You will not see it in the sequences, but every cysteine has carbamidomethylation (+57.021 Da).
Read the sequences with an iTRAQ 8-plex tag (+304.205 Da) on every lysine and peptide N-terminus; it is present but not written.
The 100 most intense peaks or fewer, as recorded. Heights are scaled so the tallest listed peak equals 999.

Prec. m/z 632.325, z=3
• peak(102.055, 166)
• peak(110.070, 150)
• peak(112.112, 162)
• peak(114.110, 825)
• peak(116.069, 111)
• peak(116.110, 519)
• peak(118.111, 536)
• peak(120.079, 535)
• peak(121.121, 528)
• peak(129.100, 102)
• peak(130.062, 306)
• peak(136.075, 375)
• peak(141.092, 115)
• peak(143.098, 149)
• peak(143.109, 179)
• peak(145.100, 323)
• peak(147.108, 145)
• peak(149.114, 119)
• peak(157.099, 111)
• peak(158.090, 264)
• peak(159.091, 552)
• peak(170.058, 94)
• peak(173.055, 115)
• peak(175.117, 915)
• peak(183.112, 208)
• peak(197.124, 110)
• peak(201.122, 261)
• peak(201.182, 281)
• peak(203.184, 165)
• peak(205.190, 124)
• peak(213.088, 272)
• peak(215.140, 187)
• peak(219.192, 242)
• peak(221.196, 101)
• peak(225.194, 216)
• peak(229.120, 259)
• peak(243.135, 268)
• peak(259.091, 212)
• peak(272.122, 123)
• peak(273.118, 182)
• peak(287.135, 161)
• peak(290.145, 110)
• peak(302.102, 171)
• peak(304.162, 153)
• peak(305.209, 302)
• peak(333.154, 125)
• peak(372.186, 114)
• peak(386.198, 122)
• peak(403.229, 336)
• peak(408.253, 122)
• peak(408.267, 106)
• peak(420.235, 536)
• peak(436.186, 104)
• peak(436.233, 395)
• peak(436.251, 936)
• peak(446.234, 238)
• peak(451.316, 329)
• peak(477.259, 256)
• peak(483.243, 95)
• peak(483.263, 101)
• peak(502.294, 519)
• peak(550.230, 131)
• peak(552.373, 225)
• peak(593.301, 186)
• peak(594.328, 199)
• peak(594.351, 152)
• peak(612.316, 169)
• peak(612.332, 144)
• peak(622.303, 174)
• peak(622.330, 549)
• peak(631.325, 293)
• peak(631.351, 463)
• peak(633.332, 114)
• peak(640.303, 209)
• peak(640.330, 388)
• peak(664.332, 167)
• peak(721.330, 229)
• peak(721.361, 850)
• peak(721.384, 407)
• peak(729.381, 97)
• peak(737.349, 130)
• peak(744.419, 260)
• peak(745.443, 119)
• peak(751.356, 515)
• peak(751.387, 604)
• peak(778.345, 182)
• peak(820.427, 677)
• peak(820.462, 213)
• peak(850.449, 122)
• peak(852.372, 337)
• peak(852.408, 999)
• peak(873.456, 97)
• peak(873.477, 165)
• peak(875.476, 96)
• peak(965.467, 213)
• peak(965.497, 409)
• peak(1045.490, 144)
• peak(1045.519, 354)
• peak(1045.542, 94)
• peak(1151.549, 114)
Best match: MWEVGDELEVVER (high)
Bonds covered: 10 of 12; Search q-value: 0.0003; Protein: Urokinase plasminogen activator surface receptor (PLAUR, A0ABI7YYB0); Taxon: Felis catus
Fragment matches: 102.06 (Imm-E) | 114.11 (reporter ion) | 116.11 (reporter ion) | 118.11 (reporter ion) | 121.12 (reporter ion) | 158.09 (y1-NH3) | 159.09 (Imm-W) | 175.12 (y1) | 243.14 (y4-NH3++) | 272.12 (internal VGD) | 287.14 (y2-NH3) | 304.16 (y2) | 386.20 (y3-NH3) | 403.23 (y3) | 408.25 (a1) | 436.25 (b1) | 502.29 (y4) | 594.33 (a2) | 622.33 (b2) | 721.36 (y12-H2O++) | 744.42 (y6) | 751.39 (b3) | 850.45 (b4) | 873.48 (y7) | 1045.52 (y9) | 1151.55 (b7)

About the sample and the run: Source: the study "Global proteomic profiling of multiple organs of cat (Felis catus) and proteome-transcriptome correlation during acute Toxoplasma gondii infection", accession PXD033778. Sampled organism(s): Felis catus. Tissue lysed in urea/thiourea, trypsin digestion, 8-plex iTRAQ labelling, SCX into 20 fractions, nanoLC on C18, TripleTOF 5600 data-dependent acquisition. Sample conditions: time: 7 days post-infection. For digestion, trypsin was used. Mass spectrometer: TripleTOF 5600.